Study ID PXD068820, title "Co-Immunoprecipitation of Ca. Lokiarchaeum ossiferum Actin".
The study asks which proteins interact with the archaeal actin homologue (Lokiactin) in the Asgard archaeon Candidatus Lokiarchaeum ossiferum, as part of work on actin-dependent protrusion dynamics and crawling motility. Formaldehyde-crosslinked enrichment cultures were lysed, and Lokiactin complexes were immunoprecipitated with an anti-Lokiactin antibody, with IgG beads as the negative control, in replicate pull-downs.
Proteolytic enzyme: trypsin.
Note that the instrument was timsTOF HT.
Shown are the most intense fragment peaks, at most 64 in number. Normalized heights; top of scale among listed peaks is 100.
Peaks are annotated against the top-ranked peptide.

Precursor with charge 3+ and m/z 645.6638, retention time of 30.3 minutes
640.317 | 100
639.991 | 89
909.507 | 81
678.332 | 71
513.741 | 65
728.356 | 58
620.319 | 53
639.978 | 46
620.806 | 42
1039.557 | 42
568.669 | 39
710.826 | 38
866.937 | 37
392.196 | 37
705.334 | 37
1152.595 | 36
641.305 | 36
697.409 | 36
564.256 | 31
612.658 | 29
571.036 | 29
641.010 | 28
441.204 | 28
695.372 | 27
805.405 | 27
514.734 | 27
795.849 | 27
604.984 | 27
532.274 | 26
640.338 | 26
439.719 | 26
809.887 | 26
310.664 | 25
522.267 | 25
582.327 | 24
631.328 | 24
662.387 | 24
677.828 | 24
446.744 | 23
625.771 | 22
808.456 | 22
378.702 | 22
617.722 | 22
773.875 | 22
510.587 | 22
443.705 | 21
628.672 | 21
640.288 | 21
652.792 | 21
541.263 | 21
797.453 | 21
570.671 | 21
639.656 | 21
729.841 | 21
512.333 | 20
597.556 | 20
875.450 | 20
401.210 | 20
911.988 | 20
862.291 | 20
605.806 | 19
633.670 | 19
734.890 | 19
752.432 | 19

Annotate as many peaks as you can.
| m/z | ion |
|---|---|
| 310.664 | b5++ |
| 392.196 | b6++ |
| 446.744 | y8-NH3++ |
| 513.741 | b8++ |
| 564.256 | b9++ |
| 620.319 | b5+ |
| 620.806 | b10++ |
| 639.656 | precursor-H2O+++ |
| 639.991 | precursor-NH3+++ |
| 677.828 | b11++ |
| 695.372 | y6+ |
| 728.356 | b12++ |
| 808.456 | y7+ |
| 809.887 | b13++ |
| 909.507 | y8+ |
| 1152.595 | y10+ |

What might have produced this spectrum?
#1 TQRPHYNETINTYIGK [very strong, 99%]

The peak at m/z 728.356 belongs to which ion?
At m/z 728.356: b12++, corresponding to the first 12 residues (TQRPHYNETINT), charge 2+.